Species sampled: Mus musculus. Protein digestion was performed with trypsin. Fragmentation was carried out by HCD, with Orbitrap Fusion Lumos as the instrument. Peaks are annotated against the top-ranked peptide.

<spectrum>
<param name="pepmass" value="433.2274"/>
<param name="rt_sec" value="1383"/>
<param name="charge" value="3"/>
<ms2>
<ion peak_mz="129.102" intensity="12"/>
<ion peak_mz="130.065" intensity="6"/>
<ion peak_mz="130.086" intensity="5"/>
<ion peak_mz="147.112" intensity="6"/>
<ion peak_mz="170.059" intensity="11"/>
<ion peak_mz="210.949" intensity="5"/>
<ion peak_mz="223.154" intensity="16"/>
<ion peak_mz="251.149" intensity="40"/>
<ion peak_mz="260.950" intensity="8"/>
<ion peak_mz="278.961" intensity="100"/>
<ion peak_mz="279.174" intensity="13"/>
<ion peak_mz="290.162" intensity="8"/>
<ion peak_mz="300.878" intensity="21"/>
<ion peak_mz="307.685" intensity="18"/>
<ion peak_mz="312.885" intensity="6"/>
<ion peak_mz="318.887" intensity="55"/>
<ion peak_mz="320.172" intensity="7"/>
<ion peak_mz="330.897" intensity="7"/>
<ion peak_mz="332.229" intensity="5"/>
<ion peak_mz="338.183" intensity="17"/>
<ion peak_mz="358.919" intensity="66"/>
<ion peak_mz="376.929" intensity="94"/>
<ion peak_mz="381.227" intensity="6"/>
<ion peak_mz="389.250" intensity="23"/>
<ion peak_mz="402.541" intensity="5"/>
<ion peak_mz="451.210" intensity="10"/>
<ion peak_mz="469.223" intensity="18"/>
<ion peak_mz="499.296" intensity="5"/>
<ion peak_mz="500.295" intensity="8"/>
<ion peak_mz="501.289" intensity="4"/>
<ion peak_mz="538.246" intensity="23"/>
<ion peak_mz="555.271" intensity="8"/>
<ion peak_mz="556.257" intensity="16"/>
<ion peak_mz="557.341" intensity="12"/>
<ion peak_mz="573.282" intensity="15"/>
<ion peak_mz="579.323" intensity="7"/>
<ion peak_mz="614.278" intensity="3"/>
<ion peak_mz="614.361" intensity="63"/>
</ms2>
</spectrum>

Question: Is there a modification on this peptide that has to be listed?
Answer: Yes, this peptide carries a diglycine remnant of ubiquitin on K9.

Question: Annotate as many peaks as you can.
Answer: y1-18 (129.102) | y1-17 (130.086) | y1 (147.112) | a2 (223.154) | b2 (251.149) | y4(2+) (307.685) | b3-18 (320.172) | b3 (338.183) | y2 (389.250) | b4-18 (451.210) | b4 (469.223) | y3-18 (499.296) | b5-18 (538.246) | b5 (556.257) | y4 (614.361)

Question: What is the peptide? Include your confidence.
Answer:
* HLSMSQPQK[+114.0429]K [99%]

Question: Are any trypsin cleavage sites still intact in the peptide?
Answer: No.

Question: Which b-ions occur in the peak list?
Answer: b2, b3, b4 and b5.